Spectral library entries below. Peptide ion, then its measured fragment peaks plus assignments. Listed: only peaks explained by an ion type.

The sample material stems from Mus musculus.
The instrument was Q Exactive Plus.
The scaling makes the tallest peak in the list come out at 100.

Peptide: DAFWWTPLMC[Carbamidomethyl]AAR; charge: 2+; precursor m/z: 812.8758
120.080 96 immonium F
159.076 7 a2
159.091 73 immonium W
175.118 12 y1
183.148 4 internal PL-28
187.071 19 b2
211.143 4 internal PL
317.192 4 y3
334.137 38 b3
345.172 6 internal WW-28
373.164 9 internal WW
409.703 3 y7^2
451.223 5 y8-18^2
474.213 5 internal WWT
477.221 7 y4
492.221 6 a4
520.219 15 b4
608.260 5 y5
721.350 3 y6
801.371 5 y7-17
818.398 100 y7
919.445 75 y8
1087.512 5 y9-18
1105.524 81 y9
1291.600 14 y10
Reliability: almost certain

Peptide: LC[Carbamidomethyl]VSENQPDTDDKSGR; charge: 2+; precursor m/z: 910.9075
175.118 7 y1
232.112 2 internal C[Carbamidomethyl]V-28
232.140 5 y2
243.108 3 internal NQ
246.127 7 a2
260.105 3 internal C[Carbamidomethyl]V
274.121 51 b2
319.172 12 y3
373.189 15 b3
442.211 4 b4-18
447.268 16 y4
459.182 4 internal SENQ
460.226 6 b4
476.179 2 internal C[Carbamidomethyl]VSE
551.250 2 y10-17^2
562.295 15 y5
571.256 4 b5-18
589.267 4 b5
677.323 6 y6
681.297 2 y12^2
686.290 3 b6-17
703.312 5 b6
724.815 8 y13^2
765.837 4 y14-17^2
774.347 10 y14^2
778.371 18 y7
814.342 7 b7-17
831.365 13 b7
845.852 3 y15-17^2
854.361 9 y15^2
893.387 11 y8
901.903 8 prec-18^2
902.391 18 prec-17^2
972.440 4 y9-18
973.428 3 y9-17
990.446 100 y9
1100.504 3 y10-18
1101.484 10 y10-17
1118.506 11 y10
1215.523 5 y11-17
1232.548 25 y11
1344.572 2 y12-17
1361.601 9 y12
1431.602 6 y13-17
1432.588 3 y13-17+i
1448.620 27 y13
1530.666 3 y14-17
1547.697 12 y14
Reliability: almost certain

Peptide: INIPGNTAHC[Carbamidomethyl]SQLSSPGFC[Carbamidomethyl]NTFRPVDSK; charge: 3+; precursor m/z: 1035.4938
228.133 100 b2
234.144 22 y2
341.217 11 b3
349.170 3 y3
545.292 8 y5
578.265 5 internal PGNTAH
701.392 3 y6
762.864 20 y13^2
806.379 6 y14^2
848.459 4 y7
849.893 3 y15^2
922.091 26 y25^3
949.509 3 y8
959.784 5 y26^3
1063.552 5 y9
1162.528 7 y20^2
1198.047 3 y21^2
1223.566 9 y10
1248.577 3 y22^2
1293.588 3 b12
1334.104 6 y24^2
1370.649 3 y11
1373.633 5 y25-18^2
1374.123 11 y25-17^2
1378.634 3 b25^2
1382.633 76 y25^2
1406.673 3 b13
1427.664 5 y12
1436.162 5 b26^2
1439.165 5 y26^2
1493.704 3 b14
1524.721 23 y13
1562.737 4 b15-18
1580.746 5 b15
1611.757 7 y14
1698.788 8 y15
1811.862 3 y16
Reliability: almost certain

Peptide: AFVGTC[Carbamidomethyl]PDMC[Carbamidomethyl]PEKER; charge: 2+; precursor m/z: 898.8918
133.042 9 immonium C(cam)
175.119 17 y1
191.117 25 a2
219.112 49 b2
240.134 6 internal EK-18
247.143 4 internal FV
258.143 4 internal EK
301.094 6 internal GTC[Carbamidomethyl]-18
304.161 8 y2
318.180 9 b3
319.107 4 internal GTC[Carbamidomethyl]
375.201 6 b4
432.258 8 y3
458.238 8 b5-18
581.250 10 y9^2
618.269 7 b6-18
658.356 28 y5
661.265 17 y10^2
731.298 4 y12-18^2
780.832 5 y13-18^2
789.837 18 y13^2
818.380 12 y6
889.894 8 prec-18^2
890.391 10 prec-18^2+i
949.418 26 y7
1064.450 9 y8
1161.500 100 y9
1321.532 26 y10
1422.579 11 y11
1461.585 6 y12-18
1479.598 33 y12
1578.661 7 y13
Reliability: almost certain

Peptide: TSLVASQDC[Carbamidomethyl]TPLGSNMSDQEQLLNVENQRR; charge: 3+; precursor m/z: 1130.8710
284.159 75 b3-18
300.190 6 internal SLV
302.170 53 b3
355.194 11 internal PLGS
373.244 15 a4
401.237 27 b4
454.266 13 b5-18
458.239 13 y7^2
472.277 11 b5
514.781 9 y8^2
571.320 7 y9^2
763.900 13 y12^2
802.385 8 b8
864.917 10 y14^2
865.433 8 y14^2+i
987.479 8 y16^2
1059.498 18 y18^2
1156.046 10 y20-17^2
1164.571 59 y20^2
1165.070 100 y20^2+i
1215.089 18 y21^2
1286.617 6 y22-17^2
1295.116 25 y22^2
1295.609 47 y22^2+i
1352.623 28 y23^2
1353.120 55 y23^2+i
1408.126 8 y24-17^2
1408.634 17 y24-17^2+i
1416.653 10 y24^2
1417.151 24 y24^2+i
1451.669 9 y25-17^2
1452.148 9 y25-17^2+i
1460.166 38 y25^2
1460.667 92 y25^2+i
1487.172 12 y26-17^2
1495.685 39 y26^2
1496.185 100 y26^2+i
1526.796 13 y12
1527.797 14 y12+i
1545.221 7 y27^2
1545.720 17 y27^2+i
Reliability: almost certain